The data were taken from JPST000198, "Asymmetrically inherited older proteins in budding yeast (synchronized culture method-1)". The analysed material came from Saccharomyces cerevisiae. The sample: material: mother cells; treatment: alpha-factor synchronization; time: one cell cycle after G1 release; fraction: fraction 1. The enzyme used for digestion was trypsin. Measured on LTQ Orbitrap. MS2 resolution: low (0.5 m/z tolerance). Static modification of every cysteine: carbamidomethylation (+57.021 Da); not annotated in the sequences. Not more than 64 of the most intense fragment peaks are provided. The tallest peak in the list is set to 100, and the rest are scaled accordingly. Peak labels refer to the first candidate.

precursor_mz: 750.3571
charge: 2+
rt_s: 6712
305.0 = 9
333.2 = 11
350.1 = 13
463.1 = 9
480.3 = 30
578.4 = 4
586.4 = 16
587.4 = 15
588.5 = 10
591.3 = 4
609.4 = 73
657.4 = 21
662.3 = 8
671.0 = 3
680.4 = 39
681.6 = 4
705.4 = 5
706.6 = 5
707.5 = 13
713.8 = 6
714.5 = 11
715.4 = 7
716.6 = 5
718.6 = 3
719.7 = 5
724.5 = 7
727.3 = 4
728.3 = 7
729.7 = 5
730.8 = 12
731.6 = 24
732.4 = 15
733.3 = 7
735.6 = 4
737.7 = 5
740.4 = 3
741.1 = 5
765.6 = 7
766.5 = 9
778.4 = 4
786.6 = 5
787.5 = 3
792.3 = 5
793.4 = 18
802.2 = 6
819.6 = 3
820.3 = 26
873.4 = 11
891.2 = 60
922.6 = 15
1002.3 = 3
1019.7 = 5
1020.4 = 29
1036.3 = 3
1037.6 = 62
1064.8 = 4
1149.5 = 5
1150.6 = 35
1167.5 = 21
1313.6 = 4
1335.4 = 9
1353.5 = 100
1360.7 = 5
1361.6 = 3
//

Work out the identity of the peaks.
333.2 [y2], 480.3 [y3], 609.4 [y4], 680.4 [y5], 793.4 [y6], 922.6 [y7], 1037.6 [y8], 1150.6 [y9], 1313.6 [y10], 657.4 [y10^2], 350.1 [b3], 463.1 [b4], 578.4 [b5], 707.5 [b6], 820.3 [b7], 891.2 [b8], 1020.4 [b9], 1167.5 [b10], 1353.5 [b11], 591.3 [y4-H2O], 662.3 [y5-H2O], 802.2 [b7-H2O], 873.4 [b8-H2O], 1002.3 [b9-H2O], 1149.5 [b10-H2O], 1335.4 [b11-H2O], 792.3 [a7], 681.6 [y5 isotope]

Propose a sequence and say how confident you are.
DAYIDEIAEFWK [99%]